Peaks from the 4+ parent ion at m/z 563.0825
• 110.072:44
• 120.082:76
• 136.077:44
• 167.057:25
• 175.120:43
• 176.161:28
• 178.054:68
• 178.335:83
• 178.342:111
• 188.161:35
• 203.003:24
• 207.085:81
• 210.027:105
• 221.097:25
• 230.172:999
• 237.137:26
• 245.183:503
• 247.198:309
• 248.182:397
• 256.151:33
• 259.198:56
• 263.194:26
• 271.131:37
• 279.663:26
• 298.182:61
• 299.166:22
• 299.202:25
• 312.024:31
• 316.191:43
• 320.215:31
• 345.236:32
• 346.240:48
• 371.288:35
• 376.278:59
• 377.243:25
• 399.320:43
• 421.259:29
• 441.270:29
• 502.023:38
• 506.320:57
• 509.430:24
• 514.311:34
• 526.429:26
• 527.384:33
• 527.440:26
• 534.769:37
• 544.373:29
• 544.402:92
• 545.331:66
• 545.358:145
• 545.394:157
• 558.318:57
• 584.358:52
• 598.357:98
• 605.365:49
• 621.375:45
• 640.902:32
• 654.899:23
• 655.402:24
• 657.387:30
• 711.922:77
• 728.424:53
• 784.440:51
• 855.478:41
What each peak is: 175.120 is y1, 421.259 is y3, 558.318 is y4, 279.663 is y4^2, 657.387 is y5, 728.424 is y6, 514.311 is b8^2, 598.357 is b10^2, 654.899 is b11^2, 711.922 is b12^2, 110.072 is immonium H, 120.082 is immonium F, 230.172 is intact tag, 655.402 is b11^2 M+1
Rank 1: (tmt)-VLDAVRGSPAINVAVHVFR
Probability correct: 90%
Could also be: none
Mods: a TMT 6/10/11-plex tag on the N-terminus
Calculated monoisotopic mass: 2248.3007 Da
Matched intensity: 32%
Cleavages seen: 9 of 18
Species: Homo sapiens

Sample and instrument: The study covers Homo sapiens and Rattus norvegicus. Digestion protease: trypsin. Fragment spectra were generated by HCD and measured on Orbitrap Fusion Lumos.